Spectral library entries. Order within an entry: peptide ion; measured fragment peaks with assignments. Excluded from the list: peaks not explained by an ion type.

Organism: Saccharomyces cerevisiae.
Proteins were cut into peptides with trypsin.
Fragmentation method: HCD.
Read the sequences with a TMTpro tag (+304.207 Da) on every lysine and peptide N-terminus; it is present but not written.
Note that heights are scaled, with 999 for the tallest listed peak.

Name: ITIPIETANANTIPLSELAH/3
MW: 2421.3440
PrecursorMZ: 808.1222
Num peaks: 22
156.076 144 y1
183.149 179 internal IP-CO
211.144 181 internal IP
227.113 91 y2
298.175 79 internal PLS
305.214 126 cleaved tag
340.186 151 internal PIE
418.298 162 b1
427.219 83 internal PLSE
519.346 334 b2
540.302 128 internal PLSEL
556.271 95 y5
604.437 62 a3
611.339 97 internal PLSELA
614.420 147 b3-H2O
632.430 999 b3
766.408 470 y7
842.565 231 b5
879.493 58 y8
971.608 154 b6
1072.655 67 b7
1094.583 79 y10
Confidence: almost certain

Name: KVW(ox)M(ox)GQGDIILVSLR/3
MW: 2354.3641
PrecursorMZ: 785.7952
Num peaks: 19
175.119 131 y1
305.213 123 cleaved tag
369.262 208 b1++
375.235 164 y3
418.796 186 b2++
519.831 114 b3++
587.387 144 y5
700.471 101 y6
764.462 999 prec-CH4SO+++
771.914 157 b8++
813.554 273 y7
828.460 94 b9++
928.583 69 y8
985.602 181 y9
1170.681 266 y11
1253.718 159 y12-CH4SO
1455.794 221 y13-CH4SO
1554.863 210 y14-CH4SO
1981.131 98 b12
Confidence: highly likely

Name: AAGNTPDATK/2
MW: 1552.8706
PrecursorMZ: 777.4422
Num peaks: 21
305.214 207 cleaved tag
348.256 164 a1
376.251 605 b1
447.288 282 b2
451.319 356 y1
504.309 135 b3
552.367 273 y2
618.352 472 b4
623.404 562 y3
691.405 201 a5
719.400 617 b5
768.436 131 prec-H2O++
768.927 148 prec-NH3++
835.483 999 y5
931.478 508 b7
936.529 243 y6
1002.514 171 b8
1050.573 112 y7
1103.562 166 b9
1107.593 250 y8
1178.630 273 y9
Confidence: almost certain

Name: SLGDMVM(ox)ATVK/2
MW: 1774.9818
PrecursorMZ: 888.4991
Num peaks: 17
305.213 138 cleaved tag
392.245 192 b1
451.319 429 y1
505.328 106 b2
550.387 196 y2
651.434 227 y3
677.377 475 b4
722.471 109 y4
805.507 240 y5-CH4SO
808.416 275 b5
856.496 999 prec-CH4SO++
879.491 308 prec-H2O++
904.576 104 y6-CH4SO
907.484 383 b6
990.521 156 b7-CH4SO
1035.615 170 y7-CH4SO
1061.558 168 b8-CH4SO
Confidence: almost certain